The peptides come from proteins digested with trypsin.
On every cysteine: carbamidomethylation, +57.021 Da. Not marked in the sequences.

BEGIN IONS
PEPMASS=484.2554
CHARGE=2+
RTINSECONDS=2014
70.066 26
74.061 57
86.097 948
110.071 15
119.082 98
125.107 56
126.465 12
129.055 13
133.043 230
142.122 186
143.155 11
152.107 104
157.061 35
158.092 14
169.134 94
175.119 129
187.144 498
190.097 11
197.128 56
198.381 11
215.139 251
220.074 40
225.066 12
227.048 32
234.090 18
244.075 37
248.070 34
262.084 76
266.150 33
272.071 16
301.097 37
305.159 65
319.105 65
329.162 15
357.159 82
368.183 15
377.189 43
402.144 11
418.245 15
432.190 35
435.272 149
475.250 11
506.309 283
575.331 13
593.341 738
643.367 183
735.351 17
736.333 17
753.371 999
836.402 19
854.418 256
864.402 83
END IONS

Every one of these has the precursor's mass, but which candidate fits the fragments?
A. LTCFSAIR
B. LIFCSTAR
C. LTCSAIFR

(C)

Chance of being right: 0.99
Annotated peaks: Imm-T = 74.061, Imm-L/I = 86.097, Imm-C(cam) = 133.043, y1-NH3 = 158.092, y1 = 175.119, a2 = 187.144, b2-H2O = 197.128, b2 = 215.139, int CS-CO = 220.074, int TC-CO = 234.090, int TC-H2O = 244.075, int CS = 248.070, int TC = 262.084, int CSA-H2O = 301.097, y2-NH3 = 305.159, int CSA = 319.105, b3-H2O = 357.159, y6-H2O++ = 368.183, y6++ = 377.189, y3-NH3 = 418.245, int CSAI = 432.190, y3 = 435.272, p-H2O++ = 475.250, y4 = 506.309, y5-H2O = 575.331, y5 = 593.341, y6 = 753.371, y7-H2O = 836.402, y7 = 854.418